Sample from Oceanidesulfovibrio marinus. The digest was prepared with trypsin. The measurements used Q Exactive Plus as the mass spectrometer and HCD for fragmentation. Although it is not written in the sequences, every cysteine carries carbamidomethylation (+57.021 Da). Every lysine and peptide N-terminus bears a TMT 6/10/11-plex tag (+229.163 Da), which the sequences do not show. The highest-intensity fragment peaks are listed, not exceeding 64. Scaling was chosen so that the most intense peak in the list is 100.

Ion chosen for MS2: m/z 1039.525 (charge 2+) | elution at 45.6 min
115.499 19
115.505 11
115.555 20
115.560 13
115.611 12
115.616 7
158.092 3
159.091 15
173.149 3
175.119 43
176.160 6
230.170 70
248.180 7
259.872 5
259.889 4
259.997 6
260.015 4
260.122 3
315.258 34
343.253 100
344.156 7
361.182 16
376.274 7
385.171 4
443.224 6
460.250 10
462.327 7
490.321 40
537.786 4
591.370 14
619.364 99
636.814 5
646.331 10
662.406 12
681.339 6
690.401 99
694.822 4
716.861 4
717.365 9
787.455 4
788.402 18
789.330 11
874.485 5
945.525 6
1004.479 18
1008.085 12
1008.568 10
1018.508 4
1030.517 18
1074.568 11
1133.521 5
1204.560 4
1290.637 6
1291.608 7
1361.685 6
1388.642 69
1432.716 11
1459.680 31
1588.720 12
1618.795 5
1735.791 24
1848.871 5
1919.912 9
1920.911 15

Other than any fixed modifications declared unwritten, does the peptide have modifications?
Modifications to report: none.

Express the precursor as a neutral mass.
The expression (m/z − 1.00728) × 2 evaluates to 2077.035 Da.

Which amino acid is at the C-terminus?
Arginine, written R.

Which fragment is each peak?
175.119 -> y1, 361.182 -> y3, 460.250 -> y4, 646.331 -> y5, 717.365 -> y6, 788.402 -> y7, 1004.479 -> y9, 1133.521 -> y10, 1204.560 -> y11, 1388.642 -> y13, 694.822 -> y13²⁺, 1459.680 -> y14, 1588.720 -> y15, 1735.791 -> y16, 343.253 -> b1, 490.321 -> b2, 619.364 -> b3, 690.401 -> b4, 787.455 -> b5, 874.485 -> b6, 945.525 -> b7, 1074.568 -> b8, 1290.637 -> b10, 1361.685 -> b11, 1432.716 -> b12, 1618.795 -> b13, 158.092 -> y1-NH3, 344.156 -> y3-NH3, 443.224 -> y4-NH3, 315.258 -> a1, 462.327 -> a2, 591.370 -> a3, 662.406 -> a4, 1030.517 -> precursor-H2O²⁺, 385.171 -> int EAPS, 159.091 -> Imm-W, 230.170 -> cleaved tag

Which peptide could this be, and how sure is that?
LFEAPSAESEAAWVGER
Est. probability: 99%

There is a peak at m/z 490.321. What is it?
The peak at m/z 490.321 comes from b2, that is, the first 2 residues (LF), charge 1+.

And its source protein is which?
DNA helicase UvrD (E8L03_15535, A0ABX6NKU3), residues 783 to 799 (shared; other genes: 1).